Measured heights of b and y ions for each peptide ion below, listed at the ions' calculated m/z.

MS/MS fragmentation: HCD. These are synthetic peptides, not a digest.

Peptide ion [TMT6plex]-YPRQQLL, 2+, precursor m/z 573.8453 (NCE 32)
132.102 9 y1
245.186 18 y2
387.727 36 b4^2+
393.234 82 b1
451.756 45 b5^2+
508.298 77 b6^2+
646.387 14 b3
754.457 100 y6

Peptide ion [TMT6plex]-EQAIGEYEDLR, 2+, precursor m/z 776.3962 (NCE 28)
175.119 9 y1
288.203 100 y2
359.213 7 b1
403.230 4 y3
487.271 5 b2
558.308 9 b3
671.393 12 b4
695.336 8 y5
728.414 3 b5
857.457 10 b6
881.400 7 y7
994.484 4 y8
1020.520 4 b7
1065.521 4 y9
1149.562 4 b8
1193.580 5 y10
1264.589 57 b9
1377.674 2 b10

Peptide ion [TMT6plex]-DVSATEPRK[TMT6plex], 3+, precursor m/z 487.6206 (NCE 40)
266.692 2 y2^2+
315.218 100 y3^2+
345.197 30 b1
376.276 67 y1
444.266 16 b2
465.782 3 y6^2+
509.298 8 y7^2+
531.298 25 b3
543.293 3 b8^2+
558.832 21 y8^2+
602.335 27 b4
629.430 3 y3
703.382 16 b5
832.425 22 b6
1017.589 3 y7

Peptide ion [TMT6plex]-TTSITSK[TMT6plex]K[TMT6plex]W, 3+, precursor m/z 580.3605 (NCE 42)
331.218 60 b1
432.266 41 b2
460.310 6 y3^2+
503.826 18 y4^2+
519.298 100 b3
554.350 30 y5^2+
562.355 74 y2
589.363 20 b7^2+
610.892 17 y6^2+
632.382 58 b4
654.408 28 y7^2+
704.932 43 y8^2+
733.429 52 b5
820.461 22 b6
919.613 8 y3
1006.645 22 y4
1107.693 30 y5
1177.719 6 b7
1307.809 8 y7

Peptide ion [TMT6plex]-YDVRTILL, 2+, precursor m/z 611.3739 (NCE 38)
132.102 4 y1
245.186 13 y2
382.219 14 b4^2+
393.234 9 b1
432.742 10 b5^2+
489.285 21 b6^2+
508.260 100 b2
545.827 18 b7^2+
607.329 11 b3
615.419 4 y5
714.487 85 y6

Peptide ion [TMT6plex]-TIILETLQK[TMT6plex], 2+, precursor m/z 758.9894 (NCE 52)
331.218 100 b1
376.276 14 y1
444.302 48 b2
504.334 6 y2
557.386 20 b3
617.418 2 y3
670.470 7 b4
718.466 1 y4
799.513 4 b5

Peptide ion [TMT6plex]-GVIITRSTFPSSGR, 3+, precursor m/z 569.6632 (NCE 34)
175.119 45 y1
232.140 4 y2
252.132 14 y5^2+
287.192 8 b1
319.172 5 y3
325.666 5 y6^2+
386.260 21 b2
406.204 11 y4
435.292 56 b6^2+
478.808 12 b7^2+
499.344 58 b3
503.257 100 y5
529.332 23 b8^2+
602.866 78 b9^2+
604.823 7 y11^2+
612.428 43 b4
650.326 29 y6
661.365 16 y12^2+
694.909 32 b11^2+
710.899 10 y13^2+
713.476 16 b5
738.425 21 b12^2+
751.373 14 y7
766.935 47 b13^2+
838.405 39 y8